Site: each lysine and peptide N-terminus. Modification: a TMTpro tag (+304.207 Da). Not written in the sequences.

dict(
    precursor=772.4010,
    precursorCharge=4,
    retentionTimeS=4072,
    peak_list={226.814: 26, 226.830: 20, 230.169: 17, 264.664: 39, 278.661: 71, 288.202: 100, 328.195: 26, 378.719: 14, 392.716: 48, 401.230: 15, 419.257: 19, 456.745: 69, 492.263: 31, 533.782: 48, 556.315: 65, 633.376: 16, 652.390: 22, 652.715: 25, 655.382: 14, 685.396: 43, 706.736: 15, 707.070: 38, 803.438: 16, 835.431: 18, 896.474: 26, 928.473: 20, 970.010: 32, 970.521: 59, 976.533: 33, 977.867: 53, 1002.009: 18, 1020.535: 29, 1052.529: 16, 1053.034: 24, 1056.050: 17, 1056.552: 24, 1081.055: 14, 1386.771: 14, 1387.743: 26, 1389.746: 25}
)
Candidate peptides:
1) GGHVEQATFWTGLRPM(+15.99)TPDGTPVVGR, probability 0.90
Modified residues: oxidation on M16
Formula: C130[13C]7H213N37[15N]2O40S
Mass error: +0.7 ppm
Explained intensity: 51%
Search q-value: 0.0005
Order not shown by the fragments: G1-G2, T11-D19, G20-R26
Explained peaks: 278.66: b3++, 328.20: b4++, 392.72: b5++, 419.26: b2+, 456.75: b6++, 492.26: b7++, 533.78: b8-H2O++, 556.32: b3+, 655.38: b4+, 685.40: y7+, 803.44: y16-CH4SO++, 835.43: y16++, 896.47: y17-CH4SO++, 928.47: y17++, 970.01: y18-CH4SO++, 1002.01: y18++, 1020.54: y19-CH4SO++, 1052.53: y19++, 1053.03: y19++ isotope

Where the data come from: The peptides result from digestion with trypsin. Instrument of acquisition: Orbitrap Fusion Lumos.